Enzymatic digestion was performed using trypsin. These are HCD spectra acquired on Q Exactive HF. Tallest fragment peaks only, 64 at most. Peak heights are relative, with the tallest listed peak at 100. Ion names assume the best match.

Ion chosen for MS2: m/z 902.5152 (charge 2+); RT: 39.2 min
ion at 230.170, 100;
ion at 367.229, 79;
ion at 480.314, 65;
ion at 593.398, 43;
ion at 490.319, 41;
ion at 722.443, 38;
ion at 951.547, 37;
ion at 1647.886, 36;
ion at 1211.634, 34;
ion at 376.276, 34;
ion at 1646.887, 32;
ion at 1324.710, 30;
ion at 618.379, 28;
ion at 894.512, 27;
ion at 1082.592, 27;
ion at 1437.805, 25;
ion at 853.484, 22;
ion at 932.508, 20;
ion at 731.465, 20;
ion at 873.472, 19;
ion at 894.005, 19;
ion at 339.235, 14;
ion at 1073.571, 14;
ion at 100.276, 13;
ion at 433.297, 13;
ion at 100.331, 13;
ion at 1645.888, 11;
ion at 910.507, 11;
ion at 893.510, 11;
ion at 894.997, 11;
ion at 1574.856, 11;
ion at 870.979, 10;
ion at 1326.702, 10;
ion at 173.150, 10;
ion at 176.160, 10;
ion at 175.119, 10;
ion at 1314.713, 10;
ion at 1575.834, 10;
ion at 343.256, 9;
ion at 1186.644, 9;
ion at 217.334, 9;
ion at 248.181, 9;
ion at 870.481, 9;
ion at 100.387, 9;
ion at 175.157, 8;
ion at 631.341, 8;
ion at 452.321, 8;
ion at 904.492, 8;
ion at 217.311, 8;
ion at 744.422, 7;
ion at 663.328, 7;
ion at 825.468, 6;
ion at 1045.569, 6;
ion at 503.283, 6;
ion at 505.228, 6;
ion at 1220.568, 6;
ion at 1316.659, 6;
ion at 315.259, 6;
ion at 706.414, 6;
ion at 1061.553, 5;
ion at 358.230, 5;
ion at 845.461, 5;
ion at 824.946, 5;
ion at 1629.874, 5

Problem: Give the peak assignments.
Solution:
| m/z | ion |
|---|---|
| 376.276 | y1 |
| 433.297 | y2 |
| 490.319 | y3 |
| 618.379 | y4 |
| 731.465 | y5 |
| 951.547 | y7 |
| 1082.592 | y8 |
| 1211.634 | y9 |
| 1324.710 | y10 |
| 1437.805 | y11 |
| 367.229 | b1 |
| 480.314 | b2 |
| 593.398 | b3 |
| 722.443 | b4 |
| 853.484 | b5 |
| 910.507 | b6 |
| 1073.571 | b7 |
| 1186.644 | b8 |
| 1314.713 | b9 |
| 339.235 | a1 |
| 452.321 | a2 |
| 1045.569 | a7 |
| 893.510 | precursor-H2O^2 |
| 894.005 | precursor-NH3^2 |
| 230.170 | intact tag |
| 894.512 | precursor-NH3^2 13C |

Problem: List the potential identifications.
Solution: [TMT6plex]-HLIEMGYLQGGK[TMT6plex]
Estimated probability: 99%
Next best: none in contention

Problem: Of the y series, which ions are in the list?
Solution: y1, y2, y3, y4, y5, y7, y8, y9, y10 and y11.

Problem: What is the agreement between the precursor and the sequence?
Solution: Theoretical m/z 902.5132; mass error +2.2 ppm.